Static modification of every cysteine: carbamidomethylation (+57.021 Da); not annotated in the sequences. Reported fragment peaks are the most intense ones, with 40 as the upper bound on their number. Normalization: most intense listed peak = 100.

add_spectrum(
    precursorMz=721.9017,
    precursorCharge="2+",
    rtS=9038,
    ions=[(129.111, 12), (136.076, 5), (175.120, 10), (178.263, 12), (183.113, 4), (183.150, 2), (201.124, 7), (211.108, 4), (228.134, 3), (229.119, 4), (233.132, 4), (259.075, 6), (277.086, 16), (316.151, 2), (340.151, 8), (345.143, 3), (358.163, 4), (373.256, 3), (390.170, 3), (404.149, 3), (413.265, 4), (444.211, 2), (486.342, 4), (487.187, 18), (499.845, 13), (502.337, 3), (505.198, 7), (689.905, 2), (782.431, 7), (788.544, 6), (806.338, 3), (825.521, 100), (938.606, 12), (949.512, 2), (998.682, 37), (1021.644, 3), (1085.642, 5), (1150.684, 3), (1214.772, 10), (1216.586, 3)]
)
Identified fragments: 175.12 -> y1 +R | 373.26 -> y3 +VV | 486.34 -> y4 +I | 825.52 -> y7 +PLE | 413.27 -> y7²⁺ | 938.61 -> y8 +I | 1085.64 -> y9 +M(ox) | 229.12 -> b2 +EV | 358.16 -> b3 +E | 505.20 -> b4 +M(ox) | 1021.64 -> y9-CH4SO | 1150.68 -> y10-CH4SO | 211.11 -> b2-H2O | 340.15 -> b3-H2O | 487.19 -> b4-H2O | 201.12 -> a2 | 689.91 -> prec-CH4SO²⁺ | 259.08 -> int(EM(ox)-H2O) | 277.09 -> int(EM(ox)) | 390.17 -> int(EM(ox)I)
Possible sequences:
1) EVEM(ox)IPLEIVVR [99%]
PTMs: oxidation on M4 | Molecular formula: C64H111N15O20S | Monoisotopic mass: 1441.7851 Da | Share of listed intensity explained: 62% | Bond coverage: 7 of 11 | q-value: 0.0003 | Protein: Phosphoribosylaminoimidazole-succinocarboxamide synthase (purC-1, A0AAN1BFX8) | Position in protein: 83-94 | Protein's organism: Rhizobium etli | Precursor neutral mass: 1441.789 Da | Residues whose order the peaks leave open: E1-V2, P6-E8

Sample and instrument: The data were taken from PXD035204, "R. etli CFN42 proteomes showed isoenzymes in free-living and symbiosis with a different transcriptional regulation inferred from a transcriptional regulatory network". Sample source (organism): Rhizobium etli CFN 42. The sample: strain: CFN42; material: free-living cells; setting: free-living culture; time: 6 h growth; medium: minimal medium with ammonium chloride and succinate. Enzyme used for proteolysis: trypsin. Spectra were acquired by HCD fragmentation; the instrument was LTQ.